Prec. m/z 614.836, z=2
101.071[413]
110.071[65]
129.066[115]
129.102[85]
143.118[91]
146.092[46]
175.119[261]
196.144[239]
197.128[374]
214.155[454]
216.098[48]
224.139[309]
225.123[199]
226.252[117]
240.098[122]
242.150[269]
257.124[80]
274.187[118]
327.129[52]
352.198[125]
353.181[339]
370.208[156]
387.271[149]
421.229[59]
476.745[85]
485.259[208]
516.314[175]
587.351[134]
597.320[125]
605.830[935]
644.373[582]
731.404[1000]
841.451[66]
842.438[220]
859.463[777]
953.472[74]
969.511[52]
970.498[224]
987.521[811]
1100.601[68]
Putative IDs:
1. QLQQSGAELVR | 0.99
Modifications: none
Molecular formula: C51H89N17O18
Explained intensity: 85%
Bonds covered: 10 of 10
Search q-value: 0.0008
Peptide ends: one end was not made by the enzyme
Order not shown by the fragments: none
Ion assignments: a1 (101.071), internal GA (129.066), y1 (175.119), a2 (214.155), internal QS (216.098), b2-H2O (224.139), b2-NH3 (225.123), b2 (242.150), internal QQ (257.124), y2 (274.187), b3-H2O (352.198), b3-NH3 (353.181), b3 (370.208), y3 (387.271), y8-H2O^2 (421.229), y9-H2O^2 (485.259), y4 (516.314), y5 (587.351), parent-H2O^2 (605.830), y6 (644.373), y7 (731.404), y8-H2O (841.451), y8-NH3 (842.438), y8 (859.463), y9-H2O (969.511), y9-NH3 (970.498), y9 (987.521), y10 (1100.601)

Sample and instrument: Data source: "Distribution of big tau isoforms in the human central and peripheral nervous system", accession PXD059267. Material from Homo sapiens was analysed. Tissue homogenates; tau immunoprecipitated with antibody cocktail, reduced/alkylated, on-bead trypsin digestion, HLB desalting; nanoLC C18 (HSS T3) 55 min gradient on Orbitrap Exploris 480, positive mode DDA with HCD. Protease: trypsin. Note that the data were acquired on Orbitrap Exploris 480 with HCD fragmentation.